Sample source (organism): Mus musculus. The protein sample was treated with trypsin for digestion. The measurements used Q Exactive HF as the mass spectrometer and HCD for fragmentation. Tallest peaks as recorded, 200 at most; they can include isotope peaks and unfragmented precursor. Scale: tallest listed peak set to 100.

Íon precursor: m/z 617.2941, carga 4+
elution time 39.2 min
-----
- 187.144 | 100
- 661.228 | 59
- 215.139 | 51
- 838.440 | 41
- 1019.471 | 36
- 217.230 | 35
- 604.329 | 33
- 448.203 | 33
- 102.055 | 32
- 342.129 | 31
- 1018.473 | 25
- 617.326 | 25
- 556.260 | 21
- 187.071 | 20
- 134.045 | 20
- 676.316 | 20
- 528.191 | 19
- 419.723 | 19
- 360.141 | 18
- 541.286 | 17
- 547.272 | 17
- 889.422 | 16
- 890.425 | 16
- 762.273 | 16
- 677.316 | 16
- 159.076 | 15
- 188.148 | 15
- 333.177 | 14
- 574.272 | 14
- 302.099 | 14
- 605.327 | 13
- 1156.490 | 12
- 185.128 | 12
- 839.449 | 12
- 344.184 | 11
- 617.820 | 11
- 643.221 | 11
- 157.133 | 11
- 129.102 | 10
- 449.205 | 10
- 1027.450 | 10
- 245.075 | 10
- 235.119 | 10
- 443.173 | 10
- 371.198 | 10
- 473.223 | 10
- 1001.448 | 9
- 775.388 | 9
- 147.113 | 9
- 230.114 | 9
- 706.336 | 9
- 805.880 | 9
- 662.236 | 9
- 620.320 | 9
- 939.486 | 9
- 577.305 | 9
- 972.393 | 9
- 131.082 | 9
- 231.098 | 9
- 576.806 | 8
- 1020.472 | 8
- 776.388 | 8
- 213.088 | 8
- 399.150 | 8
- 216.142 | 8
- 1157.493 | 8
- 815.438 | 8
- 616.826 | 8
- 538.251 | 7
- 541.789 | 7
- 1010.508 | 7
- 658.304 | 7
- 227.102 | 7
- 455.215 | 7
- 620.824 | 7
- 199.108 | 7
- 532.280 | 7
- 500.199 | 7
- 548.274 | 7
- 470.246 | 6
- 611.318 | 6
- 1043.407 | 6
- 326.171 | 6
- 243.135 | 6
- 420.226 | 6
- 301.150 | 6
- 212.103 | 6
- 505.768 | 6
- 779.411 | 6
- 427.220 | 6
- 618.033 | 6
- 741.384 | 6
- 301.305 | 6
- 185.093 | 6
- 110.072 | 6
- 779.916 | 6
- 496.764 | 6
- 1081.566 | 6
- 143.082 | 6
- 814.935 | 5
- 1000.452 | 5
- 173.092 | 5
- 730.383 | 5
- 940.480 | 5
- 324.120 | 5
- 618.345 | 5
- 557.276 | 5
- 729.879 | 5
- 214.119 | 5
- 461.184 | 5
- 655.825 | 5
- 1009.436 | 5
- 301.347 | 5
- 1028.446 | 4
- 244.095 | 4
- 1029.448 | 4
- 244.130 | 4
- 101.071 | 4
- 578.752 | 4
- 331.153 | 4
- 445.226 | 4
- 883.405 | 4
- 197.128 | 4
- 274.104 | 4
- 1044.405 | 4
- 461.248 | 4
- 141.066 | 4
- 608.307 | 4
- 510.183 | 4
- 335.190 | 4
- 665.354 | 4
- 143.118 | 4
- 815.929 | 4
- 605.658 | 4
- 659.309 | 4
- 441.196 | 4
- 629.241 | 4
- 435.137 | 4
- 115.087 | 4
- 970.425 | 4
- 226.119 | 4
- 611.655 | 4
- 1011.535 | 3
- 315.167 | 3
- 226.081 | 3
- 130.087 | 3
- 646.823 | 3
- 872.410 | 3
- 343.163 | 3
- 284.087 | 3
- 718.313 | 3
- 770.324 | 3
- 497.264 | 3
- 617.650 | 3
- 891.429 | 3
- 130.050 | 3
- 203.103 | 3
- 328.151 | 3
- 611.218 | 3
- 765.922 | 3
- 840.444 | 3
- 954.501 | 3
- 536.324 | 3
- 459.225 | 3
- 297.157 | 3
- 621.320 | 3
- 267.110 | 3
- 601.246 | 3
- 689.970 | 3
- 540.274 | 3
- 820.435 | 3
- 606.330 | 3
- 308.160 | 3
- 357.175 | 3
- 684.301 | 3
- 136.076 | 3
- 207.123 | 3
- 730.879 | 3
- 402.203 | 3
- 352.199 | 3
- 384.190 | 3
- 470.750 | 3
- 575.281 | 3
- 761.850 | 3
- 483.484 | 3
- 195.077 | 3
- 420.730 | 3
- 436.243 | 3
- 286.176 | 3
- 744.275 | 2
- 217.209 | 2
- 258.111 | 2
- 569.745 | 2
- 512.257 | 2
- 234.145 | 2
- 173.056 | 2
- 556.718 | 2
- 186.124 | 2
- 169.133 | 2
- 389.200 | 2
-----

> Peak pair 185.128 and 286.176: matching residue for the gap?
The interval measures 101.048 and matches threonine (T), residue mass 101.048.

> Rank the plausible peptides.
IATIHECDSGEASAAATPHPATTSK, probability 99%

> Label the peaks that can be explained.
147.113 -> y1, 234.145 -> y2, 335.190 -> y3, 436.243 -> y4, 604.329 -> y6, 741.384 -> y7, 371.198 -> y7 2+, 838.440 -> y8, 419.723 -> y8 2+, 939.486 -> y9, 470.246 -> y9 2+, 1010.508 -> y10, 505.768 -> y10 2+, 1081.566 -> y11, 541.286 -> y11 2+, 576.806 -> y12 2+, 620.320 -> y13 2+, 689.970 -> y21 3+, 185.128 -> b2, 286.176 -> b3, 536.324 -> b5, 665.354 -> b6, 883.405 -> b8, 970.425 -> b9, 1027.450 -> b10, 1156.490 -> b11, 578.752 -> b11 2+, 129.102 -> y1-H2O, 130.087 -> y1-NH3, 820.435 -> y8-H2O, 461.248 -> y9-H2O 2+, 496.764 -> y10-H2O 2+, 532.280 -> y11-H2O 2+, 611.318 -> y13-H2O 2+, 646.823 -> y14-H2O 2+, 1009.436 -> b10-H2O, 569.745 -> b11-H2O 2+, 684.301 -> b14-H2O 2+, 157.133 -> a2, 212.103 -> ASA-H2O internal, 214.119 -> AAA internal, 226.119 -> AAT-H2O internal, 230.114 -> ASA internal, 244.130 -> AAT internal, 274.104 -> SGE internal, 301.150 -> ASAA internal, 315.167 -> AAAT internal, 352.199 -> TIH internal, 102.055 -> imm(E), 110.072 -> imm(H), 420.226 -> y8 2+ isotope, 420.730 -> y8 2+ 2nd isotope, 470.750 -> y9 2+ isotope, 497.264 -> y10-H2O 2+ isotope, 541.789 -> y11 2+ isotope, 577.305 -> y12 2+ isotope, 620.824 -> y13 2+ isotope, 621.320 -> y13 2+ 2nd isotope, 839.449 -> y8 isotope, 1028.446 -> b10 isotope, 1029.448 -> b10 2nd isotope, 1157.493 -> b11 isotope

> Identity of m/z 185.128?
mz=185.128; ion=b2; description=the first 2 residues (IA), charge 1+

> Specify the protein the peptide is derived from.
Voltage-dependent calcium channel beta subunit-associated regulatory protein (Cbarp, Q66L44), residues 174 to 198.

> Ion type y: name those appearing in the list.
y1, y2, y3, y4, y6, y7, y8, y9, y10, y11, y12, y13 and y21.